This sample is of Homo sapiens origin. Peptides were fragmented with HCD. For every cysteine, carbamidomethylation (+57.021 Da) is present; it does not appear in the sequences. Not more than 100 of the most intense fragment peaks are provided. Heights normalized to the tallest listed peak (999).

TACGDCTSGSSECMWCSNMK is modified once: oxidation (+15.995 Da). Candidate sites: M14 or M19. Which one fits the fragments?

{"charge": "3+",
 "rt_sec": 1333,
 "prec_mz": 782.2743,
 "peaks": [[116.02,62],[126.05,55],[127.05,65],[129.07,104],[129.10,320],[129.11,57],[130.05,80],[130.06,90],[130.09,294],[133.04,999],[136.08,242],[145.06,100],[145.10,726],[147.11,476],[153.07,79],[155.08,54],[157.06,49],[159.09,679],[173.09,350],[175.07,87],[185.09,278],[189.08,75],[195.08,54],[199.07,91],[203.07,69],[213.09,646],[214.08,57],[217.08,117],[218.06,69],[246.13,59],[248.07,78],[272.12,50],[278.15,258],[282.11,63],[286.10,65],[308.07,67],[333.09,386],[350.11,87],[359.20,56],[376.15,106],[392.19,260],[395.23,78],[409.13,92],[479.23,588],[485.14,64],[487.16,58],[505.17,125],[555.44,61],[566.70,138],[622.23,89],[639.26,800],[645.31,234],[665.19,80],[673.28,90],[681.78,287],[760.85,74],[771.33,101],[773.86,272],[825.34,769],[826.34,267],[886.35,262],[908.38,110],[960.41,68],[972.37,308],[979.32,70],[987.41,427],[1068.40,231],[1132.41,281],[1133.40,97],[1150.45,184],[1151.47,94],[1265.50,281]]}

What is seen for y4 at 479.23, y5 at 639.26 and y6 at 825.34 fits M14 and does not fit M19. Position of the modification: M14. Written out: TACGDCTSGSSECM[+15.9949]WCSNMK.

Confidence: 0.99
Ions assigned:
127.05,int SG-H2O
129.10,y1-H2O
130.09,y1-NH3
133.04,C(cam) immonium
145.06,int SG
145.10,a2
147.11,y1
155.08,b2-H2O
157.06,int SS-H2O
159.09,W immonium
173.09,b2
175.07,int SS
189.08,int TS
199.07,int SE-H2O
217.08,int SE
218.06,int CG
248.07,int CS
278.15,y2
308.07,int CM[+15.9949]
333.09,int CGD
392.19,y3
479.23,y4
487.16,b5-H2O
505.17,b5
566.70,y8²⁺
622.23,y5-NH3
639.26,y5
665.19,b6
825.34,y6
908.38,y7-CH4SO
972.37,y7
979.32,b10-H2O
1068.40,y8-CH4SO
1132.41,y8